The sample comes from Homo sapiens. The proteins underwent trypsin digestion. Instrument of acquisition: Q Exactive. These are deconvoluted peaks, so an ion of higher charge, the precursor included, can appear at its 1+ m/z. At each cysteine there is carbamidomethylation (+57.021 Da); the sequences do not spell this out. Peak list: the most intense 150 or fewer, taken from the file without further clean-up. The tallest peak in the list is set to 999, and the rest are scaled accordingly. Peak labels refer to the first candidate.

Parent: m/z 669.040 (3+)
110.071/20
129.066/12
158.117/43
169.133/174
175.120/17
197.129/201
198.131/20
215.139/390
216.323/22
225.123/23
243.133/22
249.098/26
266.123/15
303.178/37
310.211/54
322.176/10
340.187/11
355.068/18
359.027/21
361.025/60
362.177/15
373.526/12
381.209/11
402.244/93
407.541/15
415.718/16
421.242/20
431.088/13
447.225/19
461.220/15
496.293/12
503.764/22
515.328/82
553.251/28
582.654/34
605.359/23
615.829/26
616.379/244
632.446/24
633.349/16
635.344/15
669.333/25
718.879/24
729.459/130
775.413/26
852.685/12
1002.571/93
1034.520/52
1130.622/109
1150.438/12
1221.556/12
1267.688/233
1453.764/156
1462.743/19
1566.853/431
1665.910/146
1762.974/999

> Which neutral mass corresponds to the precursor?
Evaluating 3 × (m/z − 1.00728) gives 2004.098 Da.

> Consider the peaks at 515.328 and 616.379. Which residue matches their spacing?
The gap equals 101.051 and corresponds to threonine (T), which has a residue mass of 101.048.

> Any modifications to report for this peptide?
No modification to report.

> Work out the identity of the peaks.
y1 +R = 175.120, y2 +Q = 303.178, y3 +V = 402.244, y4 +L = 515.328, y5 +T = 616.379, y6 +L = 729.459, y8 +CL = 1002.571, y9 +Q = 1130.622, y10 +H = 1267.688, y11 +W = 1453.764, y12 +L = 1566.853, y13 +V = 1665.910, y14 +P = 1762.974, b2 +EL = 243.133, b3 +P = 340.187, y11-NH3++ = 718.879, y12-NH3++ = 775.413, b2-H2O = 225.123, b3-H2O = 322.176, b4-H2O = 421.242, a2 = 215.139, internal-PV-CO = 169.133, internal-PV = 197.129, internal-HQ = 266.123, internal-LPV = 310.211, internal-PVLW = 496.293, internal-PVLWH = 633.349, imm. H = 110.071, internal-PV isotope = 198.131

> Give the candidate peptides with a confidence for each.
#1 ELPVLWHQCLLTLVQR | 99%

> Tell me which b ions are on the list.
b2 and b3.

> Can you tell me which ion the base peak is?
The peak at m/z 1762.974 belongs to y14, i.e. the last 14 residues (PVLWHQCLLTLVQR), charge 1+.

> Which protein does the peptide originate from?
Bystin (BYSL, Q13895), residues 373 to 388.

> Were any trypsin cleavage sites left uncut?
It has none.